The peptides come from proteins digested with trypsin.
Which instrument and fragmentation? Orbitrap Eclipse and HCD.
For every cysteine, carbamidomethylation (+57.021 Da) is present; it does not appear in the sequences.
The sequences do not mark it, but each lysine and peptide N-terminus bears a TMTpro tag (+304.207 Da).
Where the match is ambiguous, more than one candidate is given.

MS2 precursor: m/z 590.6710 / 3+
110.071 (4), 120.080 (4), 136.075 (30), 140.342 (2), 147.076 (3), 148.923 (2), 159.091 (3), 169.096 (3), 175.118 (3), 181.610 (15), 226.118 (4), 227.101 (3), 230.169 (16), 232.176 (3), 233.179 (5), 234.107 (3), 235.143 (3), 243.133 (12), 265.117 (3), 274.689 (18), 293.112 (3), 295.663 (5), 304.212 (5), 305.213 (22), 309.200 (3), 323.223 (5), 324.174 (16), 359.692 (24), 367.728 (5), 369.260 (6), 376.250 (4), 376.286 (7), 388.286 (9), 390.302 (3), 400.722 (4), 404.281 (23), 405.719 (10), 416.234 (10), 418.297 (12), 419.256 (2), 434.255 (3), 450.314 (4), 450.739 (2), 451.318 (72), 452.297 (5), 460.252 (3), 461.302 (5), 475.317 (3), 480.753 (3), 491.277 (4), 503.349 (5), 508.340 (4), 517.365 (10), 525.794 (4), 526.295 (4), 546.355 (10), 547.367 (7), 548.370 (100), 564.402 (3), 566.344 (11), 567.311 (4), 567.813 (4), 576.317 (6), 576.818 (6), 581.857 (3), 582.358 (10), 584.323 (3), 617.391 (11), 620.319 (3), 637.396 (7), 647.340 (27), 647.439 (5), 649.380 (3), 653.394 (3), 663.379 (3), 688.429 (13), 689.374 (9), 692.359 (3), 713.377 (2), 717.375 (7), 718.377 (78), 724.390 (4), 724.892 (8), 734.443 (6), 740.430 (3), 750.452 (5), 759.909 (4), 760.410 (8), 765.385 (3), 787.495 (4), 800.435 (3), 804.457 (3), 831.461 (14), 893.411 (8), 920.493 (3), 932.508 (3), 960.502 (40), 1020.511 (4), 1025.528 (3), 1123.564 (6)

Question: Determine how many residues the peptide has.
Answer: Peptide length = 13 residues.

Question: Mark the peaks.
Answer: 451.318 y(1) +K | 548.370 y(2) +P | 274.689 y(2)(2+) | 647.439 y(3) +V | 419.256 b(2) +GG | 647.340 b(6) | 718.377 b(7) +A | 831.461 b(8) +L | 960.502 b(9) +E | 1123.564 b(10) +Y | 932.508 a(9) | 243.133 internal LE | 265.117 internal EY-CO | 293.112 internal EY | 136.075 imm. Y | 305.213 cleaved tag

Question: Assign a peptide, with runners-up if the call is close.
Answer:
1. GGGGGGALEYVPK (0.99)
Another precursor seems to contribute: LQAAVDGPM(+15.99)DK (3+), giving 546.355 b(2) | 566.344 y(2) | 617.391 b(3) | 688.429 b(4) | 713.377 y(3) | 787.495 b(5)